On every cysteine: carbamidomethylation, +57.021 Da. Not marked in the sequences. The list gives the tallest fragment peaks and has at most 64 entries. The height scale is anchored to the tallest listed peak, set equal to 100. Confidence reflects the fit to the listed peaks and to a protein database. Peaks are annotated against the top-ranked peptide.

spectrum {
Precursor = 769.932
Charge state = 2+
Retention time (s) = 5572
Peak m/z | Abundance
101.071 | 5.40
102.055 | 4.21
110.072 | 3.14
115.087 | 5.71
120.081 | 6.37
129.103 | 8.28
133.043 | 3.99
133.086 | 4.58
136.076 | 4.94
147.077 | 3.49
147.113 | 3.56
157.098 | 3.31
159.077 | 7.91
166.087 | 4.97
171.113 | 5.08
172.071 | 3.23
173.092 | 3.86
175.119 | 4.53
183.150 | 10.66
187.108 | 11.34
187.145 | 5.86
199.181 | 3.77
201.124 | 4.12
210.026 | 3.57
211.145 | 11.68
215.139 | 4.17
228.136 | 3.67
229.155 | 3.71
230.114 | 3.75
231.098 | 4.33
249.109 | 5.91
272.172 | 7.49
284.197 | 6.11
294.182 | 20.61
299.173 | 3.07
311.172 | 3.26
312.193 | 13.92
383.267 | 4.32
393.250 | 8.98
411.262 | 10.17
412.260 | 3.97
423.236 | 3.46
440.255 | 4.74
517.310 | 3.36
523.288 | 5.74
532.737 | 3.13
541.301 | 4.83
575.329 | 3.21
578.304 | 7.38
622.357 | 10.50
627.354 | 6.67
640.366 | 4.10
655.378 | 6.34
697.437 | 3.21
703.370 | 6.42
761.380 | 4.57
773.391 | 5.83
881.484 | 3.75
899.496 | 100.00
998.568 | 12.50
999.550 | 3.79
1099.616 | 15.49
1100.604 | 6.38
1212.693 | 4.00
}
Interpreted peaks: 175.12 y1, 517.31 y5, 703.37 y7, 899.50 y9, 998.57 y10, 1099.62 y11, 1212.69 y12, 655.38 y13++, 159.08 b2, 230.11 b3, 440.26 b5, 541.30 b6, 640.37 b7, 881.48 y9-H2O, 523.29 b6-H2O, 622.36 b7-H2O, 129.10 internal VG-CO, 157.10 internal VG, 171.11 internal LG, 173.09 internal AT, 183.15 internal PL-CO, 187.15 internal LT-CO, 201.12 internal TV, 211.15 internal PL, 215.14 internal LT, 294.18 internal PLT-H2O, 312.19 internal PLT, 411.26 internal PLTV, 102.06 immonium E
Potential peptides:
1. TGAPLTVPVGEATLGR 0.99
Formula: C67H115N19O22; Calculated monoisotopic mass: 1537.8464 Da; Share of listed intensity explained: 64%; Bonds covered: 9 of 15; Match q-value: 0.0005; Protein match: ATP synthase subunit beta, chloroplastic (atpB, P06284); Location: 92-107; Protein's organism: Marchantia polymorpha; Precursor neutral mass: 1537.849 Da

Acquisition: The sample under study is from Marchantia polymorpha. Protein digestion was performed with trypsin. Acquisition: HCD on Q Exactive.